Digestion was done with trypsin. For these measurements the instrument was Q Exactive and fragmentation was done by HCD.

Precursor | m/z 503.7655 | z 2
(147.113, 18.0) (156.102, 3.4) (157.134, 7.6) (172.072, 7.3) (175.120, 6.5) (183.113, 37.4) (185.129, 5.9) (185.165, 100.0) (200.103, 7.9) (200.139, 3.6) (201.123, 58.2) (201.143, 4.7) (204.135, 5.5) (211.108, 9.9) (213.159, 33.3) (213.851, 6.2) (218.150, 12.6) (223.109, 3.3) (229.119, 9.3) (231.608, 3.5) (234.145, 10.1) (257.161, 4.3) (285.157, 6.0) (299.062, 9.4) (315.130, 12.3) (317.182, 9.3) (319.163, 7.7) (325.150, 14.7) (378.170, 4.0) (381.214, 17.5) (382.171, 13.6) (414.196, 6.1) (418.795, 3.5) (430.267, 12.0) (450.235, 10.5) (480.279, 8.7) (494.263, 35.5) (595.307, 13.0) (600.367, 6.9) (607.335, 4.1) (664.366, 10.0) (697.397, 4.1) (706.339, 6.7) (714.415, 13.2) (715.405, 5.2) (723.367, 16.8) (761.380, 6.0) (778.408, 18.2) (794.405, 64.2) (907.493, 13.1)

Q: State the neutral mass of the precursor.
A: That works out to 1005.516 Da: (m/z − 1.00728) × 2.

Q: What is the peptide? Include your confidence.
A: EVNGILM[Oxidation]SK
Conf.: 99%

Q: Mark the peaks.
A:
* 147.113 = y1
* 201.123 = a2
* 211.108 = b2-H2O
* 229.119 = b2
* 234.145 = y2
* 285.157 = internal NGI
* 317.182 = y3-CH4SO
* 325.150 = b3-H2O
* 382.171 = b4-H2O
* 430.267 = y4-CH4SO
* 494.263 = y4
* 600.367 = y6-CH4SO
* 664.366 = y6
* 714.415 = y7-CH4SO
* 761.380 = y7-NH3
* 778.408 = y7

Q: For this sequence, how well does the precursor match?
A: A theoretical m/z of 503.7655 puts the error at 0.0 ppm.

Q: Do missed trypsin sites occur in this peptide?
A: Count: 0.

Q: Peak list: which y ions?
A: y1, y2, y4, y6 and y7.

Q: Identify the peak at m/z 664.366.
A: The signal at m/z 664.366 is annotated y6: the last 6 residues (GILMSK), charge 1+.